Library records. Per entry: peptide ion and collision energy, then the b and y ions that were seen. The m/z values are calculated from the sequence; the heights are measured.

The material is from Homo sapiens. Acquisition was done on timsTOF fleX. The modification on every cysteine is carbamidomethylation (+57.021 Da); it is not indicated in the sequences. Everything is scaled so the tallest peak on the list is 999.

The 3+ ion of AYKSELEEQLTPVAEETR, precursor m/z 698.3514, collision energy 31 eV
801.410	895	y7
821.404	765	b7
902.458	415	y8
950.447	480	b8
1011.505	363	y17 2+
1015.542	661	y9
1078.505	999	b9
1292.637	765	b11

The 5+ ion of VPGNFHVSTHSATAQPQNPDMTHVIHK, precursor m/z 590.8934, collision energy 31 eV
582.283	559	b11 2+
751.389	653	b7
772.886	999	y13 2+
937.451	346	b18 2+
937.963	773	y17 2+
939.468	146	b9
980.498	706	y8
1077.551	133	y9
1277.598	773	b24 2+

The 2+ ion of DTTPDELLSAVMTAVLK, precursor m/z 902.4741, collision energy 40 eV
832.496	53	y8
919.528	41	y9
972.452	196	b9
1032.612	999	y10
1043.489	94	b10
1142.558	98	b11
1145.696	114	y11

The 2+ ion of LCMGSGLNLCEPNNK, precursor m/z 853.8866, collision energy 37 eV
874.409	307	y7
946.448	320	b9
988.452	999	y8
1106.479	461	b10
1158.557	781	y10

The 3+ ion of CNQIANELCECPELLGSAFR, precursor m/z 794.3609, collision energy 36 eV
587.261	157	b5
830.346	143	b7
892.489	200	y8
897.911	307	y15 2+
933.430	335	y16 2+
943.430	407	b8
989.541	999	y9
1103.461	200	b9
1149.572	278	y10

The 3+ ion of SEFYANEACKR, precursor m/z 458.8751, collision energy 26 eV
527.214	999	b4
598.251	782	b5
841.336	200	b7
848.404	699	y7
1011.468	166	y8

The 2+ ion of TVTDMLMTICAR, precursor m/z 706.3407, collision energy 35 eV
864.443	246	y7
893.411	221	b8
995.484	999	y8
1006.495	287	b9
1110.510	524	y9
1211.558	418	y10

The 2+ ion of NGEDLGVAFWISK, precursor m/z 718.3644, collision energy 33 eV
850.482	143	y7
903.421	812	b9
907.504	154	y8
1020.588	999	y9
1089.500	450	b10
1135.615	230	y10

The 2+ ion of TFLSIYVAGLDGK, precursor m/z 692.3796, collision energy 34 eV
560.304	861	y6
822.436	379	y8
935.520	879	y9
1022.552	999	y10
1135.636	448	y11